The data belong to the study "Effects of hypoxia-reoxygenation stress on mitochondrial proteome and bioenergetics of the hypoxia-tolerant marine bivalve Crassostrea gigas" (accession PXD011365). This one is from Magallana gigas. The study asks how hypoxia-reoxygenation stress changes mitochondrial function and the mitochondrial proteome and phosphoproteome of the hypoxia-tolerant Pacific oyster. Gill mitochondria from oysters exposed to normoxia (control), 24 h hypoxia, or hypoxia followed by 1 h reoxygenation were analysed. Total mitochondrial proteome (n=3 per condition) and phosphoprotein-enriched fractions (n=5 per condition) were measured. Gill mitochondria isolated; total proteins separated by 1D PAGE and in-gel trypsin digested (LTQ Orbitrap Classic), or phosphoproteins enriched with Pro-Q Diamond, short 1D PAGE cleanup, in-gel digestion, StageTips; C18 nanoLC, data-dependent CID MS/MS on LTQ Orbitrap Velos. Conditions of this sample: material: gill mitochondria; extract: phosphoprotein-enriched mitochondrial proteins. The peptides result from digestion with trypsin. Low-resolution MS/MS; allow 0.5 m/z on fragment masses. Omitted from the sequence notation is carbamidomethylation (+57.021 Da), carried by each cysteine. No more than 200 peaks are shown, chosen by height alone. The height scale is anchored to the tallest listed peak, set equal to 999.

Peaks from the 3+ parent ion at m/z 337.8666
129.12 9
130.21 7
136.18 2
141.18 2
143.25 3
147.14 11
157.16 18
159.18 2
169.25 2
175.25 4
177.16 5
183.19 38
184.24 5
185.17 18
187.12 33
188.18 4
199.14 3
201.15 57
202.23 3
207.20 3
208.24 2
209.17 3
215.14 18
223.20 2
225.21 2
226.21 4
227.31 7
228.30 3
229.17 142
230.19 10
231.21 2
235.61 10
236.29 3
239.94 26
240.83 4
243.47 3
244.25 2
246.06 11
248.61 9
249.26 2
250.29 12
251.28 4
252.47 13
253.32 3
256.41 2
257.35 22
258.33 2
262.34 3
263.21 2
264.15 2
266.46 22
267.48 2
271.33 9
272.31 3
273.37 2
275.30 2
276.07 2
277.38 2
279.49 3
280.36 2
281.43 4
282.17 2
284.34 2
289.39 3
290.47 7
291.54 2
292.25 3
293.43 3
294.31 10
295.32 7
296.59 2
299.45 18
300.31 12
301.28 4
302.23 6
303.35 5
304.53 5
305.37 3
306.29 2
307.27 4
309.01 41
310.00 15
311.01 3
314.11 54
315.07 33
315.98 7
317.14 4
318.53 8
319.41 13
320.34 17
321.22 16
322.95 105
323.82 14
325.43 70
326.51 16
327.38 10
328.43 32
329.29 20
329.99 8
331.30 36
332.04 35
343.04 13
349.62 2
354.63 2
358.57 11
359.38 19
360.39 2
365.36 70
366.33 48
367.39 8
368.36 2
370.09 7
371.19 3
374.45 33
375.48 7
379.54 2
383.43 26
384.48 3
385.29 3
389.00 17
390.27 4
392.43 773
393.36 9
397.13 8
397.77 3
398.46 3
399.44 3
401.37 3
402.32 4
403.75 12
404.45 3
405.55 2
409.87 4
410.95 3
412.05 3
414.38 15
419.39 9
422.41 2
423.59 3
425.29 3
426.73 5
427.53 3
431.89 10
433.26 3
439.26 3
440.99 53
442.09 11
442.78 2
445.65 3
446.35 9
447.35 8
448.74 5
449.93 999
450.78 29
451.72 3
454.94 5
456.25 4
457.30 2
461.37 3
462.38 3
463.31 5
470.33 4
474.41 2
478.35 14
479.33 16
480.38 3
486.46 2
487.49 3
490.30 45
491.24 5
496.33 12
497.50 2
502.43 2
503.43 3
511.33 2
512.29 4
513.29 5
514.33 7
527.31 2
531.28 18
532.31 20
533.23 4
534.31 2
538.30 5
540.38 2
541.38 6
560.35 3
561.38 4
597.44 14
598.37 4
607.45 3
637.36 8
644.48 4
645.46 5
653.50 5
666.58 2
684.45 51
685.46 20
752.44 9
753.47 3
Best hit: IDVSTHLVK
Match probability: 0.99
Theoretical neutral mass: 1010.5760 Da
Error: +1.9 ppm
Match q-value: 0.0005
Neutral mass: 1010.578 Da
Fragment annotation:
mz,ion
201.15,a2
392.43,y7^2
449.93,y8^2
684.45,y6
685.46,y6 13C